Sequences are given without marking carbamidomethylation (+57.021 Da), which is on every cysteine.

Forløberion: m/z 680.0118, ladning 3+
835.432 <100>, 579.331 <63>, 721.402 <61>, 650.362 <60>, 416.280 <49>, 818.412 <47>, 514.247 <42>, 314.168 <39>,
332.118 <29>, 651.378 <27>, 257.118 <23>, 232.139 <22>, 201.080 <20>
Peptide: MSMLEALAAATINAAYALGR
Est. probability: 90%
Molecular formula: C88H148N24O27S2; Calculated monoisotopic mass: 2037.0387 Da; Precursor mass error: -12.3 ppm; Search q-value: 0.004; Organism: Sparus aurata; Residues the ladder does not order: M1-I12, Y16-L18, G19-R20
Peak annotations:
835.432 <100> "y8", 579.331 <63> "y5", 721.402 <61> "y7", 650.362 <60> "y6", 416.280 <49> "unassigned", 818.412 <47> "y8-NH3", 514.247 <42> "unassigned", 314.168 <39> "unassigned",
332.118 <29> "unassigned", 651.378 <27> "unassigned", 257.118 <23> "unassigned", 232.139 <22> "y2", 201.080 <20> "unassigned"

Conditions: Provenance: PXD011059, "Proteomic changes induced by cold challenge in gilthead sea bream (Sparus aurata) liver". Organism(s): Sparus aurata. Sample conditions: material: liver (pool of three fish); time: t1 (end of 4-week cooling to 11 °C); medium: experimental feed formulation; setting: recirculating aquaculture system tanks; extract: urea/thiourea/CHAPS protein extract, filter-aided tryptic digest. Peptides were produced with trypsin as the protease. The instrument used was Q-Tof Ultima.